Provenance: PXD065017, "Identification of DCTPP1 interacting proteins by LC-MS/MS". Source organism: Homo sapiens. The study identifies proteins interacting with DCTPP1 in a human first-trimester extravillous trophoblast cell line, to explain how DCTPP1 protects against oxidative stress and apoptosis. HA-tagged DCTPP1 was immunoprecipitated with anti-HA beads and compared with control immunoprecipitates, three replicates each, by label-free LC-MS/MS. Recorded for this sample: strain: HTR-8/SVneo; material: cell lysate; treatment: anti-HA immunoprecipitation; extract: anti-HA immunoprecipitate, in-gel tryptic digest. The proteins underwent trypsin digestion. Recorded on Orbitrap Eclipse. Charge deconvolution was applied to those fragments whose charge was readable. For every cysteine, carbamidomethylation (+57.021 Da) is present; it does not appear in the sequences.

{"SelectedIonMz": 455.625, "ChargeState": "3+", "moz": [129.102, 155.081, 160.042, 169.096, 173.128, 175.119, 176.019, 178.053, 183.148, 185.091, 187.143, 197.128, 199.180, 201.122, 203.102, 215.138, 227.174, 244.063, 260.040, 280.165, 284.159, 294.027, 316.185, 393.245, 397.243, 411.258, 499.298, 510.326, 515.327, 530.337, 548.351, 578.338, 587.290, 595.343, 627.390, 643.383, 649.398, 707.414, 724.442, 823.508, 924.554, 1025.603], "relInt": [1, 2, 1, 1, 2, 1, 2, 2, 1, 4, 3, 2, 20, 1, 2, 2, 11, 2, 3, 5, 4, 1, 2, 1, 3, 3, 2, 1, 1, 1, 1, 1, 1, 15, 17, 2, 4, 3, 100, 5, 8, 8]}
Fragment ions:
530.337  y4
627.390  y5
724.442  y6
823.508  y7
924.554  y8
1025.603  y9
227.174  b2
129.102  y1-H2O
707.414  y6-NH3
199.180  a2
173.128  internal TV-CO
185.091  internal TT-H2O
187.143  internal IT-CO
197.128  internal VP
201.122  internal TV
203.102  internal TT
215.138  internal IT
316.185  internal ITT
578.338  internal PPNLR
Rank 1: ILITTVPPNLRK (prob. 0.99)
PTMs: none | Molecular formula: C63H113N17O16 | Calculated mass: 1363.8551 Da | Intensity explained: 76% | Organism: Homo sapiens | Measured neutral mass: 1363.853 Da